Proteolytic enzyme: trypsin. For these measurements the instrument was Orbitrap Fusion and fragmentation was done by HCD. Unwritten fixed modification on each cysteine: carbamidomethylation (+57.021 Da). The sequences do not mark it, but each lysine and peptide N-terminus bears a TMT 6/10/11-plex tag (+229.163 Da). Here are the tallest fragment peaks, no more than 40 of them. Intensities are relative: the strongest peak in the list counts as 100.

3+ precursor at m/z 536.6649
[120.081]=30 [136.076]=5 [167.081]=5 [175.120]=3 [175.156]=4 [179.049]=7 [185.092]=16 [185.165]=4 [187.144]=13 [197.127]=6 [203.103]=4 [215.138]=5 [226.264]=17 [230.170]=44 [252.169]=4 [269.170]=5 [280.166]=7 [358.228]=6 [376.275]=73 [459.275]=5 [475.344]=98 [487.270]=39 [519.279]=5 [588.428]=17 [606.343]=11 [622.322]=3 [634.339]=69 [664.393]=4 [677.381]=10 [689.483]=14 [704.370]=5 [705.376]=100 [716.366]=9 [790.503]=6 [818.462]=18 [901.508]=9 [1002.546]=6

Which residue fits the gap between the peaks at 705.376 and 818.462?
Difference 113.086, in line with leucine or isoleucine (L/I) (residue mass 113.084).

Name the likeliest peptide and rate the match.
GAEFALTTIVK - 99%

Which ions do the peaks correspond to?
376.28 is y1+, 475.34 is y2+, 588.43 is y3+, 358.23 is b2+, 487.27 is b3+, 634.34 is b4+, 705.38 is b5+, 818.46 is b6+, 1002.55 is b8-H2O+, 459.28 is a3+, 606.34 is a4+, 677.38 is a5+, 185.09 is internal TT-H2O, 187.14 is internal LT-CO, 197.13 is internal LT-H2O, 203.10 is internal TT, 215.14 is internal LT, 120.08 is imm. F, 230.17 is intact tag